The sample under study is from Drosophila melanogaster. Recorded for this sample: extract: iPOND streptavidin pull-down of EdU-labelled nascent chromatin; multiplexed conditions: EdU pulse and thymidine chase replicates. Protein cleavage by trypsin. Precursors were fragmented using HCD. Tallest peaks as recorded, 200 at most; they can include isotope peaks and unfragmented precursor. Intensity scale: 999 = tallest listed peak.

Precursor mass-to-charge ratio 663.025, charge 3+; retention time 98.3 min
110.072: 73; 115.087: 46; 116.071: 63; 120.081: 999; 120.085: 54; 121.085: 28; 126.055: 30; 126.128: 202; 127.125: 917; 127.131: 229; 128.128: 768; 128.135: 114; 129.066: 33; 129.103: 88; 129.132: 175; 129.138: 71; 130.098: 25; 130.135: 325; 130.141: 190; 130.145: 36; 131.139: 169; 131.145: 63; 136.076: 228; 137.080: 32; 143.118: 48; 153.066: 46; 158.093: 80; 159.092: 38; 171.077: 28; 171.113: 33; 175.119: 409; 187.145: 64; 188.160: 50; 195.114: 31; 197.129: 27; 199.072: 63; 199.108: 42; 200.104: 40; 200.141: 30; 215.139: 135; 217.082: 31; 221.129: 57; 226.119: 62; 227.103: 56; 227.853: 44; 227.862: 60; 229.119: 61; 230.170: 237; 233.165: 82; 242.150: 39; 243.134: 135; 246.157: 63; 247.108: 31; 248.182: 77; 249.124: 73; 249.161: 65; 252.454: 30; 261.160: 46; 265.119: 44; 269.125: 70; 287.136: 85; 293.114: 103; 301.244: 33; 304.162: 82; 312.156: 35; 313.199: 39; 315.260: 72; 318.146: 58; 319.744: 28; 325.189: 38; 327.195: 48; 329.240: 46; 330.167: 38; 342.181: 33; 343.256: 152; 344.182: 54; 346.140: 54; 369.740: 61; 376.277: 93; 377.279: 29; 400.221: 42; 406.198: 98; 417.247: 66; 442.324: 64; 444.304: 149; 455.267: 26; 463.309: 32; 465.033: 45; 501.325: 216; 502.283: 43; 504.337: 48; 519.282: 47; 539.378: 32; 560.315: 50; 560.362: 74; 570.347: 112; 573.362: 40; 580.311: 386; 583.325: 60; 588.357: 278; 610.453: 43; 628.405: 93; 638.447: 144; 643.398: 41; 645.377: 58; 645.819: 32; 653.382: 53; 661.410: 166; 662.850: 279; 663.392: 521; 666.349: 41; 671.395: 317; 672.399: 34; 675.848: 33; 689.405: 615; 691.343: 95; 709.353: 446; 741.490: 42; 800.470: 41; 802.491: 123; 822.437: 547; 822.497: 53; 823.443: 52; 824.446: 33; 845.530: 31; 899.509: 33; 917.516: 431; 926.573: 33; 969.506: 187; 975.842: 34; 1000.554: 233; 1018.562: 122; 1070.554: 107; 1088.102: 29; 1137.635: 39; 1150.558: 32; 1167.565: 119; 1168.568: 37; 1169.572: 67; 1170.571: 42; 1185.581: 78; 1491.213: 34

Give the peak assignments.
| m/z | ion |
|---|---|
| 120.081 | F immonium |
| 121.085 | F immonium isotope |
| 126.128 | reporter ion |
| 127.125 | reporter ion |
| 127.131 | reporter ion |
| 128.128 | reporter ion |
| 128.135 | reporter ion |
| 129.132 | reporter ion |
| 129.138 | reporter ion |
| 130.135 | reporter ion |
| 130.141 | reporter ion |
| 130.145 | reporter ion |
| 131.139 | reporter ion |
| 131.145 | reporter ion |
| 136.076 | Y immonium |
| 137.080 | Y immonium isotope |
| 158.093 | y1-NH3 |
| 175.119 | y1 |
| 187.145 | TL-CO internal |
| 197.129 | TL-H2O internal |
| 199.072 | DT-H2O internal |
| 215.139 | TL internal |
| 217.082 | DT internal |
| 221.129 | TF-CO internal |
| 229.119 | LD internal |
| 230.170 | whole tag |
| 233.165 | FL-CO internal |
| 243.134 | LE internal |
| 249.124 | TF internal |
| 261.160 | FL internal |
| 265.119 | EY-CO internal |
| 287.136 | y2-NH3 |
| 293.114 | EY internal |
| 304.162 | y2 |
| 312.156 | TLD-H2O internal |
| 315.260 | a1 |
| 330.167 | TLD internal |
| 343.256 | b1 |
| 400.221 | y3-NH3 |
| 406.198 | LEY internal |
| 417.247 | y3 |
| 444.304 | b2 |
| 501.325 | b3 |
| 519.282 | LEYI internal |
| 560.362 | a4 |
| 570.347 | b4-H2O |
| 580.311 | y4 |
| 588.357 | b4 |
| 661.410 | a5 |
| 671.395 | b5-H2O |
| 672.399 | b5-H2O isotope |
| 689.405 | b5 |
| 691.343 | y5-H2O |
| 709.353 | y5 |
| 802.491 | b6 |
| 822.437 | y6 |
| 823.443 | y6 isotope |
| 824.446 | y6 2nd isotope |
| 899.509 | b7-H2O |
| 917.516 | b7 |
| 969.506 | y7 |
| 1000.554 | b8-H2O |
| 1018.562 | b8 |
| 1070.554 | y8 |
| 1167.565 | y9-H2O |
| 1168.568 | y9-H2O isotope |
| 1185.581 | y9 |

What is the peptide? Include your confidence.
1) [TMT6plex]-LTGSTLDTFLEYIER (confidence 0.99)

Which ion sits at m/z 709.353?
The signal at m/z 709.353 corresponds to y5, namely the last 5 residues (EYIER), charge 1+.

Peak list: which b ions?
b1, b2, b3, b4, b5, b6, b7 and b8.

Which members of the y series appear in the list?
y1, y2, y3, y4, y5, y6, y7, y8 and y9.